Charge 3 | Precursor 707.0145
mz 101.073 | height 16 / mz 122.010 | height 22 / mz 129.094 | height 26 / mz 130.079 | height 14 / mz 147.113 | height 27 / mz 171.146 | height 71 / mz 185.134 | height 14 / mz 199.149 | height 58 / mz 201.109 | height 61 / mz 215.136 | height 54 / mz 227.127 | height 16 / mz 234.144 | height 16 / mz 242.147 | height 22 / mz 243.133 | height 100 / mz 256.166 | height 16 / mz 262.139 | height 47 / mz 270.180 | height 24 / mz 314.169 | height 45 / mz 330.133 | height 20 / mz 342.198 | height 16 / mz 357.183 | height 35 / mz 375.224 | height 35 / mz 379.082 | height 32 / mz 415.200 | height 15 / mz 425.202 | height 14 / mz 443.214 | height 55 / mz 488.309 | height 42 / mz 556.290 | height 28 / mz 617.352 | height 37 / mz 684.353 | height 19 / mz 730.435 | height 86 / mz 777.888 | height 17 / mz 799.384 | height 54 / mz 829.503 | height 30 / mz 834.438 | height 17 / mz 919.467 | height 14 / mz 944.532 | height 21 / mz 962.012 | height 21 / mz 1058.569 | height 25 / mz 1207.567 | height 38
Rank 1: IEAELQDIC[Methylthio]NDVLELLDK, probability 99%
Precursor mass error: -0.4 ppm | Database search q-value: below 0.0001 | Protein match: 14-3-3 protein beta/alpha (YWHAB, Q5ZLQ6) | Taxon: Gallus gallus | Measured neutral mass: 2118.022 Da
Peak assignments: y1 (147.113); y2 (262.139); y3 (375.224); y4 (488.309); y5 (617.352); y6 (730.435); y7 (829.503); y8 (944.532); y9 (1058.569); y10 (1207.567); b2 (243.133); b3 (314.169); b4 (443.214); b6 (684.353); b7 (799.384); b4-H2O (425.202); a2 (215.136)

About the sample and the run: The specimen is from Gallus gallus. enzyme=trypsin. The experiment used Q Exactive as its mass spectrometer.